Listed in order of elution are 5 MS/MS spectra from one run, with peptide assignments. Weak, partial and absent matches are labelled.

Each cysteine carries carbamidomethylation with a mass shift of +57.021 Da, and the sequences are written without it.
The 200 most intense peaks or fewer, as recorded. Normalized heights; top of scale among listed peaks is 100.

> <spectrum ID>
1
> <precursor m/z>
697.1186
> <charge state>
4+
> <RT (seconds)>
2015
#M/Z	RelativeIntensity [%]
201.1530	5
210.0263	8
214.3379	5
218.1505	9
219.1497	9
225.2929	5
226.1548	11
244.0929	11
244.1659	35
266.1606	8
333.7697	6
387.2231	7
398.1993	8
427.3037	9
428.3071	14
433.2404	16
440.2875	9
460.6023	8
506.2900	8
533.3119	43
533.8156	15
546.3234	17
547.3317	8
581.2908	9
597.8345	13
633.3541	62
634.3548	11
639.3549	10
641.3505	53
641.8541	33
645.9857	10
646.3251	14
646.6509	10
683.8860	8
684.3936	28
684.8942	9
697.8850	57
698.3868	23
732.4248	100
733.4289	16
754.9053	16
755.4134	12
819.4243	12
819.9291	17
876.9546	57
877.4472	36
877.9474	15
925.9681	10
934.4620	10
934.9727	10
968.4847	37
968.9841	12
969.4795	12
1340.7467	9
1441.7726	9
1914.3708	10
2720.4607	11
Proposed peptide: TRPNRLIVDESINEDNSVVSLSQAK with an M+1 precursor - high, 85% / TRPNRLIVDESINEDN[+0.9840]SVVSLSQAK - very low, 5%
Monoisotopic mass: 2783.4413 Da | Matched intensity: 57% | Backbone bonds with an ion: 11 of 24 | Precursor neutral mass: 2784.445 Da (M+1 peak) | Order taken from the database: T1-D9, I12-N13, N16-V18, S22-Q23, A24-K25
Interpreted peaks for the leading candidate:
218.1505 → y2
244.0929 → NE internal
387.2231 → VSLS internal
433.2404 → y4
533.3119 → b9(2+)
533.8156 → b9(2+) isotope
546.3234 → y5
547.3317 → y5 isotope
597.8345 → b10(2+)
633.3541 → y6
634.3548 → y6 isotope
641.3505 → b11(2+)
641.8541 → b11(2+) isotope
732.4248 → y7
733.4289 → y7 isotope
754.9053 → b13(2+)
755.4134 → b13(2+) isotope
819.4243 → b14(2+)
819.9291 → b14(2+) isotope
876.9546 → b15(2+)
968.4847 → b17-H2O(2+)
968.9841 → b17-H2O(2+) isotope
969.4795 → b17-H2O(2+) 2nd isotope

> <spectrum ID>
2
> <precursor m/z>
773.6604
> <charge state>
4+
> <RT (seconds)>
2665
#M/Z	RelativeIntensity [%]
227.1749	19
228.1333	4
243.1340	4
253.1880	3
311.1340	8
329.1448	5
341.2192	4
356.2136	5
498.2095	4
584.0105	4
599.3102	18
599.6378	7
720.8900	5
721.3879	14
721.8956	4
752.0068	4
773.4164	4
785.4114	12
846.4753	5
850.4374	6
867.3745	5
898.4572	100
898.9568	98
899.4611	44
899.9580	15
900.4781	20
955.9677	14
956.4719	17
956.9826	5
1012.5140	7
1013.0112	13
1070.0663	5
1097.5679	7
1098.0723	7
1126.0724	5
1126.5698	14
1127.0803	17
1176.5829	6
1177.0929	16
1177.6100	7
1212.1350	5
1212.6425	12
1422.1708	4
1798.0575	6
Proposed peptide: LLEAQIATGGIIDPEESHRLPVEVAYNR with an M+1 precursor - high, 90%
Monoisotopic mass: 3089.6146 Da | Matched intensity: 86% | Backbone bonds with an ion: 12 of 27 | Precursor neutral mass: 3090.612 Da (M+1 peak) | Order taken from the database: A4-I6, G10-I11, P14-E15, S17-P21, V22-R28
Interpreted peaks:
227.1749 → b2
228.1333 → GGI internal
243.1340 → LE internal
311.1340 → EAQ-H2O internal
329.1448 → EAQ internal
341.2192 → GGII internal
356.2136 → b3
599.3102 → y15(3+)
720.8900 → y12(2+)
721.3879 → y12(2+) isotope
721.8956 → y12(2+) 2nd isotope
785.4114 → y13(2+)
850.4374 → y7
898.4572 → y15(2+)
898.9568 → y15(2+) isotope
899.4611 → y15(2+) 2nd isotope
899.9580 → y15(2+) 3rd isotope
955.9677 → y16(2+)
956.4719 → y16(2+) isotope
1012.5140 → y17(2+)
1013.0112 → y17(2+) isotope
1097.5679 → y19(2+)
1098.0723 → y19(2+) isotope
1126.0724 → y20(2+)
1126.5698 → y20(2+) isotope
1127.0803 → y20(2+) 2nd isotope
1176.5829 → y21(2+)
1177.0929 → y21(2+) isotope
1212.1350 → y22(2+)
1212.6425 → y22(2+) isotope

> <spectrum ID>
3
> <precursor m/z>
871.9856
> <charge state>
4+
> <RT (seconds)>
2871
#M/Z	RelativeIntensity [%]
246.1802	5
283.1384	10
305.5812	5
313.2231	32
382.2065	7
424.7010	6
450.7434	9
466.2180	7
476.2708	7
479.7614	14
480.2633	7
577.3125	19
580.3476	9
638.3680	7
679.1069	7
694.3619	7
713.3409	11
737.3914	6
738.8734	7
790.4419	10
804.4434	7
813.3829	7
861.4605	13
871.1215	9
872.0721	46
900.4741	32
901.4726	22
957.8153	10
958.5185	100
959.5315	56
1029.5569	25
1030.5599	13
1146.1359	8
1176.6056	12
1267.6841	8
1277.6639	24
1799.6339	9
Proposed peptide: IGGIGTVPVGRVETGTLKAGMIVTFAPANVTTEVK with an M+1 precursor - high, 90%
Monoisotopic mass: 3482.9171 Da | Matched intensity: 54% | Backbone bonds with an ion: 10 of 34 | Precursor neutral mass: 3483.913 Da (M+1 peak) | Order taken from the database: I1-L17, K18-V23, N29-V30, T32-E33, V34-K35
Interpreted peaks:
246.1802 → y2
283.1384 → PAN internal
313.2231 → LKA internal
382.2065 → PANV internal
476.2708 → y4
479.7614 → y9(2+)
480.2633 → y9(2+) isotope
577.3125 → y5
580.3476 → b7-H2O
790.4419 → y7
804.4434 → b17(2+)
861.4605 → y8
958.5185 → y9
1029.5569 → y10
1030.5599 → y10 isotope
1146.1359 → b24-NH3(2+)
1176.6056 → y11
1277.6639 → y12

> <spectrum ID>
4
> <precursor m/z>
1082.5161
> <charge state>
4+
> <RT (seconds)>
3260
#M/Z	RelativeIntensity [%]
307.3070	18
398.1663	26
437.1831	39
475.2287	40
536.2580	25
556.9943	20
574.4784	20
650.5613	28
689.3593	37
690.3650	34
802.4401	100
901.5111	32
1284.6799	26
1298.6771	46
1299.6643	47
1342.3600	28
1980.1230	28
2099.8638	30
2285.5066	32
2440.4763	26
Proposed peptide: LCYVALDFEQEM[+15.9949]GTAASSSSLEKSYELPDGQVITIGNER with an M+3 precursor - low, 45% / LCYVALDFENEM[+15.9949]ATAASSSSLEKSYELPDGQVITIGNER with an M+3 precursor - very low, 15%
Precursor neutral mass: 4326.035 Da (M+3 peak)
Interpreted peaks for the leading candidate:
398.1663 → PDGQ internal
437.1831 → b3
475.2287 → y4
536.2580 → b4
689.3593 → y6
690.3650 → y6 isotope
802.4401 → y7
901.5111 → y8
1298.6771 → y12

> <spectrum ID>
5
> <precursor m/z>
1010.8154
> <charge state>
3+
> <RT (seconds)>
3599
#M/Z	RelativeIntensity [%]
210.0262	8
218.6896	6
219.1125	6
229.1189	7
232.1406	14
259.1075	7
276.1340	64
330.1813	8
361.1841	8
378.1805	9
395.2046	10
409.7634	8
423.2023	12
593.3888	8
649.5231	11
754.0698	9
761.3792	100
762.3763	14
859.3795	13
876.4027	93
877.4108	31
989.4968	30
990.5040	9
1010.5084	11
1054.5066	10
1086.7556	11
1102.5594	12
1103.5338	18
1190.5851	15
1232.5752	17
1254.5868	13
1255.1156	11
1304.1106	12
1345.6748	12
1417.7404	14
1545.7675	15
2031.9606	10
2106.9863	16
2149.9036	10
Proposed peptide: GFAFVEFESAEAAKEALENLN[+0.9840]GTEIEGR with an M+1 precursor - high, 90%
Monoisotopic mass: 3028.4302 Da | Matched intensity: 70% | Backbone bonds with an ion: 11 of 27 | Organism: Salmo salar | Precursor neutral mass: 3029.424 Da (M+1 peak) | Order taken from the database: G1-A3, E6-A16, G22-I25, G27-R28
Interpreted peaks:
219.1125 → FA internal
229.1189 → VE internal
232.1406 → y2
276.1340 → b3
361.1841 → y3
395.2046 → a4
423.2023 → b4
761.3792 → y7
762.3763 → y7 isotope
859.3795 → y8-NH3
876.4027 → y8
877.4108 → y8 isotope
989.4968 → y9
990.5040 → y9 isotope
1103.5338 → y10
1232.5752 → y11
1254.5868 → y23(2+)
1304.1106 → y24(2+)
1345.6748 → y12

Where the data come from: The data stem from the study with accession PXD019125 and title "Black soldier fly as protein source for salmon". The origin of the sample is Salmo salar. Recorded for this sample: material: skin mucus; time: 7 weeks of feeding. The digest was prepared with trypsin. MS2 spectra: HCD, acquired on Q Exactive.